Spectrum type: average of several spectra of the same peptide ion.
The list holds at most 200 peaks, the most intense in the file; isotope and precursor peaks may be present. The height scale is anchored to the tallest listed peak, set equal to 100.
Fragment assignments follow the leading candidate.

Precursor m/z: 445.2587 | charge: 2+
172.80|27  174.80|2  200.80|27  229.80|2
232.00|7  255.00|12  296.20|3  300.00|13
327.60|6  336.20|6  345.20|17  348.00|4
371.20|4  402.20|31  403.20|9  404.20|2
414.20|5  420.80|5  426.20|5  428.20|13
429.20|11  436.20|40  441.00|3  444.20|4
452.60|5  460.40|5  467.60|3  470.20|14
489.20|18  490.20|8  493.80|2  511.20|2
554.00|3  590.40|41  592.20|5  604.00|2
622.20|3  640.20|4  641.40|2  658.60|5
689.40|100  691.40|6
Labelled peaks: 232.00 [y2], 300.00 [b3], 345.20 [y3], 402.20 [y4], 403.20 [y4 M+1], 436.20 [precursor-H2O++], 470.20 [b5-H2O], 489.20 [y5], 490.20 [y5 M+1], 590.40 [y6], 640.20 [b7-H2O], 689.40 [y7]
Candidate sequences: {"SIVTSGIGR": "99%"}
PTMs: none
Monoisotopic mass: 888.5029 Da
Share of listed intensity explained: 62%
Bonds covered: 6 of 8

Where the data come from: Organism(s): Danio rerio. Fragmentation technique: CID. Fragment m/z values are accurate only to about 0.5.